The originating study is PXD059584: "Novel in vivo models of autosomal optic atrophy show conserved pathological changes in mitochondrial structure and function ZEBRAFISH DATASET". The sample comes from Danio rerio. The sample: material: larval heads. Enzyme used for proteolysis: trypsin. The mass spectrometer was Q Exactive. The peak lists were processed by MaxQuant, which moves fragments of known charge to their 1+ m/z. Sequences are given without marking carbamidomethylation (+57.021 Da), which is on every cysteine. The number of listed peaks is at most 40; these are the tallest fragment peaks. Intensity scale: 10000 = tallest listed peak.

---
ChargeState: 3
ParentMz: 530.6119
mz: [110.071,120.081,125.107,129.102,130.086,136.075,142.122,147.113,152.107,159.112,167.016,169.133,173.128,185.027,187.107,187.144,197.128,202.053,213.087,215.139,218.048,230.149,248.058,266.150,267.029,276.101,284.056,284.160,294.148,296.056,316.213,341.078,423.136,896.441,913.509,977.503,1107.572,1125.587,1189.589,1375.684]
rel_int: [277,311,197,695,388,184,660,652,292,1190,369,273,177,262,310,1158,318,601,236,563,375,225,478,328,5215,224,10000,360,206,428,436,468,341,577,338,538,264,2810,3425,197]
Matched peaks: y(1) +K at 147.11, y(2) +M[Oxidation] at 294.15, y(8) at 977.50, y(10) +PD at 1189.59, y(12) +SV at 1375.68, b(2) +LT at 215.14, y(1)-18 at 129.10, y(1)-17 at 130.09, y(2)-64 at 230.15, y(8)-64 at 913.51, y(10)-64 at 1125.59, b(2)-18 at 197.13, b(3)-18 at 284.16, a(2) at 187.14
Best hit: LTSVPDEGREVLM[Oxidation]K (prob. 90%)
Modified residues: oxidation on M13; Formula: C67H116N18O24S; Monoisotopic mass: 1588.8131 Da; Bond coverage: 5 of 13; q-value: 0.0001; Protein match: Apolipoprotein Bb, tandem duplicate 1 isoform X1 (apobb.1, A0A8M2B7H0); Location: 514-527; Taxon: Danio rerio; Residues whose order the peaks leave open: L1-T2, S3-V4, P5-D6, E7-L12